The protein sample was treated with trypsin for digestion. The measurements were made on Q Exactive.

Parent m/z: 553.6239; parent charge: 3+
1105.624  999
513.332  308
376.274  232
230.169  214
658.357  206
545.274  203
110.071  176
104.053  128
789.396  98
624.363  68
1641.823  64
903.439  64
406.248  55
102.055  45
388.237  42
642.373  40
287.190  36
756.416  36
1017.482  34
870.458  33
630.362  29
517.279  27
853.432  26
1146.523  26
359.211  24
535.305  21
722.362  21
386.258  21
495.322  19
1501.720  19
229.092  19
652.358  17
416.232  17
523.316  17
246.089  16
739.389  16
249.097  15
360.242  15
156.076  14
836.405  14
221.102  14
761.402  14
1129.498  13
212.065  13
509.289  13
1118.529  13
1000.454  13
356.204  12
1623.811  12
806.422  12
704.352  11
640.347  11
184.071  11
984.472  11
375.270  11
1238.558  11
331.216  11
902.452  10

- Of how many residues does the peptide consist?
  The peptide is 10 residues long.

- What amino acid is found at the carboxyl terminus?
  The residue is lysine (K).

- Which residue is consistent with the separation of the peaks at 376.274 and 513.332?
  They sit 137.058 apart, and that matches histidine (H) (residue mass 137.059).

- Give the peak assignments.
  376.27	y1
513.33	y2
642.37	y3
756.42	y4
870.46	y5
359.21	b1
416.23	b2
545.27	b3
658.36	b4
789.40	b5
903.44	b6
1017.48	b7
1146.52	b8
495.32	y2-H2O
624.36	y3-H2O
739.39	y4-NH3
853.43	y5-NH3
984.47	y6-NH3
640.35	b4-H2O
1000.45	b7-NH3
1129.50	b8-NH3
331.22	a1
388.24	a2
517.28	a3
630.36	a4
761.40	a5
1118.53	a8
229.09	int(NN)
246.09	int(MN)
102.06	Imm-E
104.05	Imm-M
110.07	Imm-H
230.17	tag ion

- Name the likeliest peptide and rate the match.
  (+229.16)-EGELMNNEHK(+229.16) [0.99]

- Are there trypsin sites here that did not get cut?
  None were missed.

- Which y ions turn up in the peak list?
  y1, y2, y3, y4 and y5.